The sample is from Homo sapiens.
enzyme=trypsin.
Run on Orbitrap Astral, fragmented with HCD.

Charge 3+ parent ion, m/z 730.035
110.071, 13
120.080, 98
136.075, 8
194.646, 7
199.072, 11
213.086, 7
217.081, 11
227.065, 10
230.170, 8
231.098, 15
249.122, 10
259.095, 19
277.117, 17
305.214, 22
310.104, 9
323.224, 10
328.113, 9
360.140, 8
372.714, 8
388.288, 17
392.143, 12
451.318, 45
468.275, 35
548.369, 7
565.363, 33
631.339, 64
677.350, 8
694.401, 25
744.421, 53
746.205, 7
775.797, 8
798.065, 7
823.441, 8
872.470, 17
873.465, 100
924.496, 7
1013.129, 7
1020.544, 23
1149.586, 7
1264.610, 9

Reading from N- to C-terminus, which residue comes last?
The residue is lysine (K).

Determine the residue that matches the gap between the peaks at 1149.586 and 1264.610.
Observed 115.024, residue mass 115.027, matched to aspartate (D).

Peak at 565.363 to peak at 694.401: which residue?
The residue matching the gap of 129.038 is glutamate (E), residue mass 129.043.

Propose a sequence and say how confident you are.
1) (tmtpro)-YYLEFEDTEENK(tmtpro) - very strong

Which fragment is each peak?
  873.465 b4+
  120.080 immonium F
  631.339 b2+
  744.421 b3+
  451.318 y1+
  468.275 b1+
  565.363 y2+
  694.401 y3+
  1020.544 b5+
  305.214 whole tag
  277.117 internal-EF
  231.098 internal-TE
  392.143 internal-FED
  217.081 internal-DT
  199.072 internal-DT-H2O
  249.122 internal-EF-CO
  1264.610 b7+
  823.441 y4+
  360.140 internal-TEE
  136.075 immonium Y
  924.496 y5+
  213.086 internal-TE-H2O
  1149.586 b6+

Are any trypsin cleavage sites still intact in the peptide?
It has none.

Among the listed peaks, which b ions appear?
b1, b2, b3, b4, b5, b6 and b7.

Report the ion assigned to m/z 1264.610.
The ion b7+ gives the peak at m/z 1264.610; it corresponds to the first 7 residues (YYLEFED), charge 1+.